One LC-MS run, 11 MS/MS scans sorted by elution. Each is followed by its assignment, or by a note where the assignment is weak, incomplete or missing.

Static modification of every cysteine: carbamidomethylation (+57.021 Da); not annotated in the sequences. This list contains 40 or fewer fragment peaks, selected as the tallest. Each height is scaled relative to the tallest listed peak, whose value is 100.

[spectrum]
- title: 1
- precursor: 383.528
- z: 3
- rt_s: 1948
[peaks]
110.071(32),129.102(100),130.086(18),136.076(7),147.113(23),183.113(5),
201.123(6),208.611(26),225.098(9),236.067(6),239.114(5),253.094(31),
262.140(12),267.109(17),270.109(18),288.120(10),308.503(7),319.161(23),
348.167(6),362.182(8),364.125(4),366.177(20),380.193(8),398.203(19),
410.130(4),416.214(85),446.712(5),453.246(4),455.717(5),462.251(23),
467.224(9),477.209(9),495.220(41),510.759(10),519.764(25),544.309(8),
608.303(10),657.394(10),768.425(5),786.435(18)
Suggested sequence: DNEQRPVYK
Match confidence: 0.60
Fragment ions: y_1-H2O at 129.102, y_1 at 147.113, y_1-NH3 at 130.086, Y immonium at 136.076

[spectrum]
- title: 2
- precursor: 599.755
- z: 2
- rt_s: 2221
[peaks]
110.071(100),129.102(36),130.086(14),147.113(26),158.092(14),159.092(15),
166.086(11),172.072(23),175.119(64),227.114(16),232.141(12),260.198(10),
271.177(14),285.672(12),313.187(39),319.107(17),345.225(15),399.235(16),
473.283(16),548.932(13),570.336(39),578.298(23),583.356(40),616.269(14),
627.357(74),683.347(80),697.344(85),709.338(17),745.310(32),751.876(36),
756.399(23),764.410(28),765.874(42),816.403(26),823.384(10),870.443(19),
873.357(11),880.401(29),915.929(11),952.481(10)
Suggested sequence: GGGM[+15.9949]GNMGNM[+15.9949]LK
Match confidence: 0.85
Backbone bonds with an ion: 7 of 11; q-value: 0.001
Fragment ions: y_1-H2O at 129.102, y_8 at 880.401, y_8-CH4SO at 816.403, y_1 at 147.113, y_5 at 578.298, b_3 at 172.072, b_4 at 319.107, y_6 at 709.338, y_1-NH3 at 130.086, y_7 at 823.384, y_2 at 260.198

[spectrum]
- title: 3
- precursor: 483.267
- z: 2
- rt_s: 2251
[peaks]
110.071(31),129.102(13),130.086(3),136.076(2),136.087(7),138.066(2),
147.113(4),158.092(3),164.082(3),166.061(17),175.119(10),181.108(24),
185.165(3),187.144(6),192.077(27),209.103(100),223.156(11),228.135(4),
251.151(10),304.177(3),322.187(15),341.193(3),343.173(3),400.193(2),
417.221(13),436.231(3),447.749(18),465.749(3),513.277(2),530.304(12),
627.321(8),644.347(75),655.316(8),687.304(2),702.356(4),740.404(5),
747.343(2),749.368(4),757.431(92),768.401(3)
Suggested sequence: AHINLGNAR
Match confidence: 0.99
Backbone bonds with an ion: 6 of 8; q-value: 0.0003
Fragment ions: b_2 at 209.103, y_7 at 757.431, y_6 at 644.347, H immonium at 110.071, a_2 at 181.108, y_8++ at 447.749, b_3 at 322.187, y_4 at 417.221, y_5 at 530.304, HI-CO internal at 223.156, y_1 at 175.119, HI internal at 251.151, y_6-NH3 at 627.321, y_7-NH3 at 740.404, IN internal at 228.135, b_4 at 436.231, y_1-NH3 at 158.092, y_3-NH3 at 343.173, b_3-H2O at 304.177, y_4-NH3 at 400.193, y_5-NH3 at 513.277

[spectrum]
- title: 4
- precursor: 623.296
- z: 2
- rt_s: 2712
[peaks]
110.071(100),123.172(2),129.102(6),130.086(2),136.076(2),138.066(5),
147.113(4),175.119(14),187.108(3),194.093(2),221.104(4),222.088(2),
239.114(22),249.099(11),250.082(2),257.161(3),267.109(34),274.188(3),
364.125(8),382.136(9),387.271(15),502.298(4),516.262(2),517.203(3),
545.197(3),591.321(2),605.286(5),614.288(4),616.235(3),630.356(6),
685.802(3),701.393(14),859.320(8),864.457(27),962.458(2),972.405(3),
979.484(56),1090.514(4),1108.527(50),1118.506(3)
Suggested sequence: HEDYAQDIVR
Match confidence: 0.99
Backbone bonds with an ion: 9 of 9; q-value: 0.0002
Fragment ions: H immonium at 110.071, y_8 at 979.484, y_9 at 1108.527, b_2 at 267.109, y_7 at 864.457, a_2 at 239.114, y_3 at 387.271, y_6 at 701.393, y_1 at 175.119, b_2-H2O at 249.099, b_3 at 382.136, b_3-H2O at 364.125, b_7 at 859.320, y_5 at 630.356, y_9-H2O at 1090.514, precursor-H2O++ at 614.288, y_4 at 502.298, b_5 at 616.235, b_4 at 545.197, a_4 at 517.203, b_8 at 972.405, y_2-NH3 at 257.161, y_2 at 274.188, Y immonium at 136.076, y_8-NH3 at 962.458

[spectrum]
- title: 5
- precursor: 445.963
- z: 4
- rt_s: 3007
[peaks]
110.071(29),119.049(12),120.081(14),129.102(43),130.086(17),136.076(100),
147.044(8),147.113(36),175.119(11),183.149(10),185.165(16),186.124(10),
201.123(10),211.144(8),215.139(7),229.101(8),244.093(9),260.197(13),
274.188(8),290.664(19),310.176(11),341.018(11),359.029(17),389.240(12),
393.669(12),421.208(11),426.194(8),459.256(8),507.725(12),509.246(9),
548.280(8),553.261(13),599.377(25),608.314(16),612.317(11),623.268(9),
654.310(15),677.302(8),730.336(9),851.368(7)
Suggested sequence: YGSGHFHVEITDQYK
Match confidence: 0.90
Backbone bonds with an ion: 6 of 14; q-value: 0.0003
Fragment ions: Y immonium at 136.076, y_1-H2O at 129.102, y_1 at 147.113, H immonium at 110.071, y_1-NH3 at 130.086, y_5 at 654.310, F immonium at 120.081, y_4 at 553.261, b_9++ at 507.725, b_7++ at 393.669, y_3-NH3 at 421.208, y_2 at 310.176, DQ internal at 244.093, IT internal at 215.139

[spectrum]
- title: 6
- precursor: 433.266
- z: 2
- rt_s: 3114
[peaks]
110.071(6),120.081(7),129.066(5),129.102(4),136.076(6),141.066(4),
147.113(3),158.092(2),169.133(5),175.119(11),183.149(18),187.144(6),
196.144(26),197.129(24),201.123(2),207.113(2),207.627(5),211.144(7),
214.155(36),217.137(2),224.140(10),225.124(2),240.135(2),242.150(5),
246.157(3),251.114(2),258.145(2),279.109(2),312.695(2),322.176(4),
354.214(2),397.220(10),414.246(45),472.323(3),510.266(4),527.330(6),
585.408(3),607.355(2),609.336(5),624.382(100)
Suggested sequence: QLPLPAAR
Match confidence: 0.99
Backbone bonds with an ion: 5 of 7; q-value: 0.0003
Fragment ions: y_6 at 624.382, y_4 at 414.246, a_2 at 214.155, LP-CO internal at 183.149, y_1 at 175.119, b_2-H2O at 224.140, y_4-NH3 at 397.220, LP internal at 211.144, y_5 at 527.330, y_4++ at 207.627, b_2 at 242.150, b_3-NH3 at 322.176, y_2 at 246.157, y_6-NH3 at 607.355, y_6++ at 312.695, PAA internal at 240.135, b_2-NH3 at 225.124, y_1-NH3 at 158.092

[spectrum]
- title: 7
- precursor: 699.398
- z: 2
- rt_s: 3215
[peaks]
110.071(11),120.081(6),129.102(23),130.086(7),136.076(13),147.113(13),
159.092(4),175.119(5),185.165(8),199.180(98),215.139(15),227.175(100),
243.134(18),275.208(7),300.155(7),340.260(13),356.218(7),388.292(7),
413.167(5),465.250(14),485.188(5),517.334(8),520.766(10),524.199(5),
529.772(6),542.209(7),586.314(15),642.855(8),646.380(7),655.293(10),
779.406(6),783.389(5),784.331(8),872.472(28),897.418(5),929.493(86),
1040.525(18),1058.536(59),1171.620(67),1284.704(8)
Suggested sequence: ILLEGPEEELKK
Match confidence: 0.99
Backbone bonds with an ion: 10 of 11; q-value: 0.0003
Fragment ions: b_2 at 227.175, a_2 at 199.180, y_8 at 929.493, y_10 at 1171.620, y_9 at 1058.536, y_7 at 872.472, y_1-H2O at 129.102, LE internal at 243.134, y_9-H2O at 1040.525, y_10++ at 586.314, LE-CO internal at 215.139, y_8++ at 465.250, b_3 at 340.260, y_1 at 147.113, y_9-H2O++ at 520.766, y_11 at 1284.704, y_4 at 517.334, y_11++ at 642.855, LEG internal at 300.155, y_2 at 275.208, y_5 at 646.380, y_1-NH3 at 130.086, y_3 at 388.292, LLE internal at 356.218, y_9++ at 529.772, PEEE internal at 485.188, EGPE internal at 413.167

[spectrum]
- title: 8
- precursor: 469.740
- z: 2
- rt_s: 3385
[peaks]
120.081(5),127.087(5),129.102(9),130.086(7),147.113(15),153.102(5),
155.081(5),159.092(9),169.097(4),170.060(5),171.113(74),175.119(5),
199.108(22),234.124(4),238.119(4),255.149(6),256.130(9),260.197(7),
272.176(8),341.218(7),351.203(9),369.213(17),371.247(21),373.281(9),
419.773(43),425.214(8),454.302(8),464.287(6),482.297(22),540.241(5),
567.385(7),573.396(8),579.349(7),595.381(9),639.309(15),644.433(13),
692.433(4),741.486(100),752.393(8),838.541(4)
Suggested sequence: WLVDYSR
Match confidence: 0.90
Backbone bonds with an ion: 5 of 6; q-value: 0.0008
Fragment ions: a_3 at 371.247, y_5 at 639.309, W immonium at 159.092, y_6 at 752.393, a_2 at 272.176, y_3 at 425.214, y_4 at 540.241, y_1 at 175.119
Probable second peptide in the scan: TPPASILLK, charge 2, m/z 470.30; its peaks: y_1 at 147.113, b_2 at 199.108, y_2 at 260.197, y_3 at 373.281, y_5 at 573.396, y_6 at 644.433, y_7 at 741.486, y_8 at 838.541

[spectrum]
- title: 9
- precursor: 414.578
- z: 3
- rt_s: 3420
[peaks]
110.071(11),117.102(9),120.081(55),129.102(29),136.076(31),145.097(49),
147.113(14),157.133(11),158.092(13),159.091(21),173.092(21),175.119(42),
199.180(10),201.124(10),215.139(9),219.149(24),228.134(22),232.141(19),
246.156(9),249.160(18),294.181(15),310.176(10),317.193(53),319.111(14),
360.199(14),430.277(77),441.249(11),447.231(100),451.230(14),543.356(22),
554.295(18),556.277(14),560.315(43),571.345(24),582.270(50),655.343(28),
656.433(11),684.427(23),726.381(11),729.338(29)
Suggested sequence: VQIEAGTIIAAR
Match confidence: 0.99
Backbone bonds with an ion: 6 of 11; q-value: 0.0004
Fragment ions: y_4 at 430.277, y_3 at 317.193, y_1 at 175.119, b_2 at 228.134, y_5 at 543.356, y_1-NH3 at 158.092, y_2 at 246.156
Probable second peptide in the scan: KISLELLSQGR, charge 3, m/z 415.25; its peaks: y_2 at 232.141, y_3 at 360.199, y_4 at 447.231, y_5 at 560.315, b_5 at 571.345, b_6 at 684.427

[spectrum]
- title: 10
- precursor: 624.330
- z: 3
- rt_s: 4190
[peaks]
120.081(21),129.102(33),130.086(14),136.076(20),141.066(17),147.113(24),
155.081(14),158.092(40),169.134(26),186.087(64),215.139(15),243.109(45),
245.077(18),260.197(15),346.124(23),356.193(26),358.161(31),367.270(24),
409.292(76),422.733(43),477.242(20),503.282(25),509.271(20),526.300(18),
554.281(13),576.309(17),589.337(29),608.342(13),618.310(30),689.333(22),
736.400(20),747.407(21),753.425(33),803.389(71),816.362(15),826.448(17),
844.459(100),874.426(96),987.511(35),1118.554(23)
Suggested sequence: NAGLLGVQMLANADDQLK
Match confidence: 0.99
Backbone bonds with an ion: 12 of 17; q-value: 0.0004
Fragment ions: y_8 at 874.426, y_7 at 803.389, b_2 at 186.087, b_3 at 243.109, a_2 at 158.092, y_9 at 987.511, y_1-H2O at 129.102, b_8 at 753.425, y_5 at 618.310, b_4 at 356.193, y_4 at 503.282, y_1 at 147.113, y_10 at 1118.554, b_8-NH3 at 736.400, b_6-NH3 at 509.271, b_6 at 526.300, y_2 at 260.197, y_1-NH3 at 130.086, b_7-NH3 at 608.342

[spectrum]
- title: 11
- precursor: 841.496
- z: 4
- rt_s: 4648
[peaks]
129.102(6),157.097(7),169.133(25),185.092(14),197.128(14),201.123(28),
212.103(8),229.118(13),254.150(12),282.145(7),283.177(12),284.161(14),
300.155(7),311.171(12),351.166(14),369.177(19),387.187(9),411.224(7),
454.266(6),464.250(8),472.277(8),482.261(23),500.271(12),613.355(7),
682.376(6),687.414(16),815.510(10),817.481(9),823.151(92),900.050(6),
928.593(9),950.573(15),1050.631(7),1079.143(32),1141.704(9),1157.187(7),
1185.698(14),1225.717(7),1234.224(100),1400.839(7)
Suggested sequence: EVASLISPVPGGVGSLTTALIMKNVLKGITLQR
Match confidence: 0.99
Backbone bonds with an ion: 17 of 32; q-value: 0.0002
Fragment ions: y_24++ at 1234.224, y_24+++ at 823.151, y_20++ at 1079.143, a_2 at 201.123, PV-CO internal at 169.133, b_5-H2O at 482.261, b_4-H2O at 369.177, y_6 at 687.414, y_17++ at 950.573, y_23++ at 1185.698, PV internal at 197.128, SP internal at 185.092, SPV internal at 284.161, b_2 at 229.118, b_5 at 500.271, VPG internal at 254.150, VPGG internal at 311.171, y_7 at 815.510, y_10 at 1141.704, y_8 at 928.593, b_4 at 387.187, a_5 at 472.277, PGG internal at 212.103, b_3-H2O at 282.145, y_19++ at 1050.631, y_24-NH3++ at 1225.717, GV internal at 157.097, b_3 at 300.155, y_22++ at 1157.187, b_6 at 613.355, y_12 at 1400.839, b_7-H2O at 682.376, y_16++ at 900.050, GV-CO internal at 129.102

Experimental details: The peptides come from proteins digested with trypsin. Note that the data were acquired on Orbitrap Exploris 480 with HCD fragmentation.